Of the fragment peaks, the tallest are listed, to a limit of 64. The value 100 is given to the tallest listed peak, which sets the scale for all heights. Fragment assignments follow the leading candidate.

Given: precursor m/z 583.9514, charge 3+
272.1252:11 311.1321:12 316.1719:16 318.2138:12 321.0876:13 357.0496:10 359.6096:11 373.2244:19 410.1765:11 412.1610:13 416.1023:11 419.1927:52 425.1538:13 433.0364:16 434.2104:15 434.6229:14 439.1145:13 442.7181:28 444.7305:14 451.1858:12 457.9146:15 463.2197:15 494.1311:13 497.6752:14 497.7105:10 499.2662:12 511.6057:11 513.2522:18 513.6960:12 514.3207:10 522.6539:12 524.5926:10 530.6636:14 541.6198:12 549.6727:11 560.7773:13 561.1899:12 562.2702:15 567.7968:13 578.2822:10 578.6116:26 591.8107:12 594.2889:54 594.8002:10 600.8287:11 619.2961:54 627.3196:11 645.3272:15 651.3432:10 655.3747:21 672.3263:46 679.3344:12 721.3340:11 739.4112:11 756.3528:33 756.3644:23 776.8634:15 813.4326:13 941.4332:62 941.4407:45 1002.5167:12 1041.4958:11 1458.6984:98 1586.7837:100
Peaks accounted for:
* 1586.7837 = y14
* 1458.6984 = y13
* 941.4332 = y8
* 594.2889 = y10(2+)
* 619.2961 = y5
* 419.1927 = internal-DGVF
* 672.3263 = y12(2+)
* 756.3528 = y6
* 442.7181 = y7(2+)
* 562.2702 = y4
* 272.1252 = internal-DGV
* 410.1765 = internal-QHGS
* 721.3340 = y13-NH3(2+)
* 578.2822 = precursor-NH3(3+)
* 594.8002 = b11(2+)
First choice: YKDGVFVGQHGSWNR
Certainty: very strong
Mods: none | Molecular formula: C79H112N24O22 | Monoisotopic mass: 1748.8383 Da | Precursor error: -3.4 ppm | Share of listed intensity explained: 46% | Backbone bonds with an ion: 9 of 14 | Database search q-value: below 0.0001 | From protein: L-sorbosone dehydrogenase (CCNA_00817, A0A0H3C4N5) | Species: Caulobacter vibrioides | Measured neutral mass: 1748.832 Da | Order not fixed by the main ion series: G4-V5, F6-V7, S12-R15

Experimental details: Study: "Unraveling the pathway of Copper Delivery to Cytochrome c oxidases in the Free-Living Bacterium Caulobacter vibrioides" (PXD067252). Sample source (organism): Caulobacter vibrioides NA1000. Sample details: strain: NA1000; material: whole cells. Protease used: trypsin. The mass spectrometer used for acquisition was timsTOF Pro.